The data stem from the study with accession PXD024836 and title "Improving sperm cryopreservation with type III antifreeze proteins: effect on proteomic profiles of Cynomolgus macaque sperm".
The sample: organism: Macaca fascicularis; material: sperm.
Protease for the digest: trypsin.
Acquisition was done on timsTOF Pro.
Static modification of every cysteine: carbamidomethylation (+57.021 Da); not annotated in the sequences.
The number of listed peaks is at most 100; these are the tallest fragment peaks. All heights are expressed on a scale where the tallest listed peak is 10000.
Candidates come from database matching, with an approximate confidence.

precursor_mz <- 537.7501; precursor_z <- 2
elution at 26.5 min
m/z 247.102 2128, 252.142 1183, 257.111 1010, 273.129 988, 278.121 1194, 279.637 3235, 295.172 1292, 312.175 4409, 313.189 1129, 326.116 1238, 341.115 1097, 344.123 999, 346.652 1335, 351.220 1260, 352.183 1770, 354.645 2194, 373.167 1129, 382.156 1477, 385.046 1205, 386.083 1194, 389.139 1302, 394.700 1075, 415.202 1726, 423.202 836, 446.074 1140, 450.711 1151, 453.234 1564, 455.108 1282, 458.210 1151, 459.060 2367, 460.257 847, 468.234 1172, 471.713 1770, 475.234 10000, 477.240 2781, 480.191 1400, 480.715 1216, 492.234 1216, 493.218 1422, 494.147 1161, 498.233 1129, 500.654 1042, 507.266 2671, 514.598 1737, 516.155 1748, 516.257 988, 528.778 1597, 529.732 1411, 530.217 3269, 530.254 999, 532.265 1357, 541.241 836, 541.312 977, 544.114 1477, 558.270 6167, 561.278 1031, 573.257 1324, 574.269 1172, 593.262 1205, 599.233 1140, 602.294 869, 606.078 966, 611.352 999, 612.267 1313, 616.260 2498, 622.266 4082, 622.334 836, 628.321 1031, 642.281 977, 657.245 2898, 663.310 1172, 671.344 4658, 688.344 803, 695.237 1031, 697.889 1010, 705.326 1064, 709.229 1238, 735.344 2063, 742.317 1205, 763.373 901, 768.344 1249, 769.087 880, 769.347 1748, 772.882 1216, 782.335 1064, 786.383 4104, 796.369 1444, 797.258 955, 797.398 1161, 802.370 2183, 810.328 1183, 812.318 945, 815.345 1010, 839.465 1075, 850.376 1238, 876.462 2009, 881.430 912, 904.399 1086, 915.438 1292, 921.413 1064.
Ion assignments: 312.175 y2, 453.234 b4, 458.210 y3-NH3, 475.234 y3, 558.270 y4-CH4SO, 622.266 y4, 735.344 y5, 786.383 y6-CH4SO, 850.376 y6
Match: [Gln->pyro-Glu]-QIDLM[Oxidation]YHR (confidence 0.90)
Modified residues: cyclisation to pyroglutamate on the N-terminus and oxidation on M5; Monoisotopic mass: 1073.4964 Da; Precursor error: -10.0 ppm; Neutral mass: 1073.486 Da; Order taken from the database: Q1-I2, H7-R8